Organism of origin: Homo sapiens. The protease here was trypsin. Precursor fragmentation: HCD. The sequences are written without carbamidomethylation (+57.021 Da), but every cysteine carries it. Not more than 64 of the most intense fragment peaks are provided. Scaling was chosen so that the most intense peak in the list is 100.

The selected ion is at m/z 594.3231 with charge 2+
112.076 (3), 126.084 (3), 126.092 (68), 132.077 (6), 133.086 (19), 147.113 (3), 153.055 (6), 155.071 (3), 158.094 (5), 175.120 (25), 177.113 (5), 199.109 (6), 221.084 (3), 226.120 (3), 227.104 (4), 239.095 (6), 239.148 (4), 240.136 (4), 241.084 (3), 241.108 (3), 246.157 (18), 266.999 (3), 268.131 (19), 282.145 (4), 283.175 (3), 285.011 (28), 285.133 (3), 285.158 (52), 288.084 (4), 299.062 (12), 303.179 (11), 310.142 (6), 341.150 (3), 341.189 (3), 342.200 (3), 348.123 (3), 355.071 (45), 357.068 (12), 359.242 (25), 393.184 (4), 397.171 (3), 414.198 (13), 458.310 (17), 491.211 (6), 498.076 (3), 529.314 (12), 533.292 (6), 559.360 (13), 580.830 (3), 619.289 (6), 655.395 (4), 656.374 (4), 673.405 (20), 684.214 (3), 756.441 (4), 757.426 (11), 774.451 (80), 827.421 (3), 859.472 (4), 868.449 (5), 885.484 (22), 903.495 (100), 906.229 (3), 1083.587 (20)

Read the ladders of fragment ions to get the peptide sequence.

The 2+ precursor at m/z 594.3231 corresponds to a neutral mass of 1186.632 Da.

y series | from C-terminus | start H2O + H+ (19.018):
y1 175.120: +156.102 = R
y2 246.157: +71.037 = A
y3 359.242: +113.085 = L/I
y4 458.310: +99.068 = V
y5 559.360: +101.050 = T
y6 673.405: +114.045 = N
y7 774.451: +101.046 = T
y8 903.495: +129.044 = E
Whole peptide (MH+) minus the last y ion: 284.14 = perhaps F + H, or Q + R (order unknown)

b series (read from the N-terminus; start 1.007, a proton):
b2 285.158: +284.151 = perhaps Q + R (order unknown)
b3 414.198: +129.040 = E

The steps fix <gap 284.151>ETNTVLAR, where a mass stands for residues that they leave open. Leu and Ile weigh the same, so both are written L.

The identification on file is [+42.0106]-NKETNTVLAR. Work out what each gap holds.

[+42.0106]-NK weighs 284.148, for the gap of 284.151.
Whole peptide: calculated 1186.631 Da, measured 1186.632.

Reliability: 95%
Ions assigned: y(1)-NH3 158.09, y(1) 175.12, y(2) 246.16, b(2)-NH3 268.13, b(2) 285.16, y(3) 359.24, b(3)-NH3 397.17, b(3) 414.20, y(4) 458.31, y(5) 559.36, y(6)-H2O 655.40, y(6)-NH3 656.37, y(6) 673.41, y(7)-H2O 756.44, y(7)-NH3 757.43, y(7) 774.45, y(8)-H2O 885.48, y(8) 903.50